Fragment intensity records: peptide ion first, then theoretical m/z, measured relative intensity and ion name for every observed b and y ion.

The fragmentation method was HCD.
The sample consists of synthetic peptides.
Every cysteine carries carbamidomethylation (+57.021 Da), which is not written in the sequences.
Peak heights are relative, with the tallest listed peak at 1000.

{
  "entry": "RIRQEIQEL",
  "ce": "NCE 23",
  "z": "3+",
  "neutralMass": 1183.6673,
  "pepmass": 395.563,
  "mzs": [132.102, 261.145, 342.201, 389.203, 398.743, 462.772, 514.790, 527.294],
  "intensities": [184, 10, 129, 13, 332, 649, 8, 1000],
  "label": ["y(1)", "y(2)", "b(5)²⁺", "y(3)", "b(6)²⁺", "b(7)²⁺", "y(8)²⁺", "b(8)²⁺"]
}

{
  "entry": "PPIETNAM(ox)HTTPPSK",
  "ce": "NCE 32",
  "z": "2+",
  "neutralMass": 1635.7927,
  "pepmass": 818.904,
  "mzs": [195.113, 308.197, 331.198, 428.250, 437.239, 529.298, 538.287, 630.346, 665.309, 723.367, 767.405, 770.377, 1007.461, 1108.509, 1200.568, 1209.557, 1329.610, 1442.694],
  "intensities": [28, 23, 146, 1000, 75, 72, 23, 26, 17, 44, 19, 97, 55, 26, 23, 182, 30, 16],
  "label": ["b(2)", "b(3)", "y(3)", "y(4)", "b(4)", "y(5)", "b(5)", "y(6)", "y(12)²⁺", "b(7)", "y(7)", "y(14)²⁺", "b(9)", "b(10)", "y(11)", "b(11)", "y(12)", "y(13)"]
}

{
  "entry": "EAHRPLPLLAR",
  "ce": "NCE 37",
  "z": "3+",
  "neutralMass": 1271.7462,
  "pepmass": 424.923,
  "mzs": [175.119, 201.087, 246.156, 247.627, 285.192, 296.154, 338.146, 352.696, 359.240, 401.222, 468.311, 472.324, 494.247, 536.841, 569.377, 572.359, 682.461, 704.384, 779.514],
  "intensities": [708, 15, 204, 27, 112, 44, 48, 43, 670, 27, 125, 660, 99, 208, 1000, 83, 44, 110, 304],
  "label": ["y(1)", "b(2)", "y(2)", "b(4)²⁺", "y(5)²⁺", "b(5)²⁺", "b(3)", "b(6)²⁺", "y(3)", "b(7)²⁺", "y(8)²⁺", "y(4)", "b(4)", "y(9)²⁺", "y(5)", "y(10)²⁺", "y(6)", "b(6)", "y(7)"]
}

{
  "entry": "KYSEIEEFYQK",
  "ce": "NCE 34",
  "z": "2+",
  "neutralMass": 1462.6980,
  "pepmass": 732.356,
  "mzs": [147.113, 275.171, 292.166, 379.198, 438.235, 508.240, 585.303, 595.274, 621.324, 714.346, 750.367, 843.388, 879.409, 956.472, 1026.478, 1085.515, 1172.547, 1189.541, 1317.600, 1335.610],
  "intensities": [484, 469, 376, 123, 764, 122, 621, 18, 153, 403, 151, 462, 456, 351, 500, 178, 1000, 208, 97, 518],
  "label": ["y(1)", "y(2)", "b(2)", "b(3)", "y(3)", "b(4)", "y(4)", "b(9)²⁺", "b(5)", "y(5)", "b(6)", "y(6)", "b(7)", "y(7)", "b(8)", "y(8)", "y(9)", "b(9)", "b(10)", "y(10)"]
}

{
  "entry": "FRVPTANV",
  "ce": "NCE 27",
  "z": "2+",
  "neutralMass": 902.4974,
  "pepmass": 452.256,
  "mzs": [118.086, 232.129, 250.653, 301.176, 303.166, 304.177, 336.695, 393.716, 403.245, 500.298, 501.267, 601.346, 672.383, 756.436, 786.426],
  "intensities": [318, 335, 25, 77, 28, 173, 91, 120, 275, 19, 64, 639, 1000, 8, 935],
  "label": ["y(1)", "y(2)", "b(4)²⁺", "b(5)²⁺", "y(3)", "b(2)", "b(6)²⁺", "b(7)²⁺", "b(3)", "b(4)", "y(5)", "b(5)", "b(6)", "y(7)", "b(7)"]
}

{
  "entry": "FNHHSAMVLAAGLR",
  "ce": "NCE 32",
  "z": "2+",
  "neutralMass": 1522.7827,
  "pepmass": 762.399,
  "mzs": [175.119, 288.203, 345.224, 399.178, 416.262, 487.299, 536.236, 563.313, 600.383, 623.268, 631.843, 688.864, 699.451, 825.346, 830.492, 901.529, 924.414, 988.561, 1125.620, 1179.573, 1262.679],
  "intensities": [86, 14, 29, 317, 36, 61, 57, 189, 115, 49, 265, 37, 119, 37, 189, 346, 22, 1000, 658, 21, 39],
  "label": ["y(1)", "y(2)", "y(3)", "b(3)", "y(4)", "y(5)", "b(4)", "y(11)²⁺", "y(6)", "b(5)", "y(12)²⁺", "y(13)²⁺", "y(7)", "b(7)", "y(8)", "y(9)", "b(8)", "y(10)", "y(11)", "b(11)", "y(12)"]
}